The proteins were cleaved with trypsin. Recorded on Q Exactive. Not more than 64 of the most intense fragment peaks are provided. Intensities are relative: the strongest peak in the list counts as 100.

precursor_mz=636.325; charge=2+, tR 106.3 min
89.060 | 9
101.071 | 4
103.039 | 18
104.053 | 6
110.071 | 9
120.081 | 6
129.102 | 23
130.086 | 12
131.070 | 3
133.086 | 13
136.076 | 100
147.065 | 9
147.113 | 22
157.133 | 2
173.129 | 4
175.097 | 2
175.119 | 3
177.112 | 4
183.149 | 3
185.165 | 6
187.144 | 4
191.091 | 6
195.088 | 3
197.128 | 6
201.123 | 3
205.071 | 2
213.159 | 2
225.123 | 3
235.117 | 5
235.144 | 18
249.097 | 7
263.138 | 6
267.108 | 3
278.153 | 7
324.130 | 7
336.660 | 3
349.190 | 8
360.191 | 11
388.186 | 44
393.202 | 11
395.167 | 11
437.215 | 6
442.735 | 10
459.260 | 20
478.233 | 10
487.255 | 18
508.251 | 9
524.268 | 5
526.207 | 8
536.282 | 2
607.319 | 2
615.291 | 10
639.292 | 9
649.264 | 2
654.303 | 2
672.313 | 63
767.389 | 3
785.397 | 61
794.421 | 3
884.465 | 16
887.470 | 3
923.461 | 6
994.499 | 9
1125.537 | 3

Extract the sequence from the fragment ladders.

At charge 2+, a precursor m/z of 636.325 gives a neutral mass of 1270.635 Da.

Series: y; read from: C-terminus; start: water plus a proton (19.018):
y1 147.113: +128.095 = K
y2 278.153: +131.040 = M
y3 349.190: +71.037 = A
y4 478.233: +129.043 = E
y5 615.291: +137.058 = H
y6 672.313: +57.022 = G
y7 785.397: +113.084 = L/I
y8 884.465: +99.068 = V
Mass difference, last y ion to MH+: 387.18 = a stretch that the mass alone does not identify

Reading the b ions from the N-terminus, with a proton (1.007) as the start:
b? 225.123: +224.116 = a stretch that the mass alone does not identify
b? 388.186: +163.063 = Y
b? 487.255: +99.069 = V
b? 794.421: +307.166 = a stretch that the mass alone does not identify
b? 923.461: +129.040 = E
b? 994.499: +71.038 = A
b? 1125.537: +131.038 = M
The gap from the last b ion to the whole peptide (MH+, less water) is 128.10, which corresponds to K

Combined: [224.116]YVLGHEAMK. These steps give only the mass of each gap. I and L are not distinguished.

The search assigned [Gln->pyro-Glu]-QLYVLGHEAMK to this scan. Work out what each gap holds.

224.116: [Gln->pyro-Glu]-QL, 224.116 by calculation
The peptide's calculated mass is 1270.638 Da.

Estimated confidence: 0.99
Fragment assignments:
- y1, 147.11
- y2, 278.15
- y3, 349.19
- y4, 478.23
- y5, 615.29
- y6, 672.31
- y6²⁺, 336.66
- y7, 785.40
- y7²⁺, 393.20
- y8, 884.47
- y8²⁺, 442.74
- y9²⁺, 524.27
- b2, 225.12
- b3, 388.19
- b4, 487.26
- b7, 794.42
- b8, 923.46
- b9, 994.50
- b10, 1125.54
- y1-H2O, 129.10
- y1-NH3, 130.09
- y6-H2O, 654.30
- y7-H2O, 767.39
- a2, 197.13
- a3, 360.19
- a4, 459.26
- int VL-CO, 185.17
- int GH, 195.09
- int VL, 213.16
- int YV-CO, 235.14
- int HE-H2O, 249.10
- int YV, 263.14
- int HE, 267.11
- int GHE, 324.13
- int GHEA, 395.17
- int LGHE, 437.22
- imm(Q), 101.07
- imm(M), 104.05
- imm(H), 110.07
- imm(Y), 136.08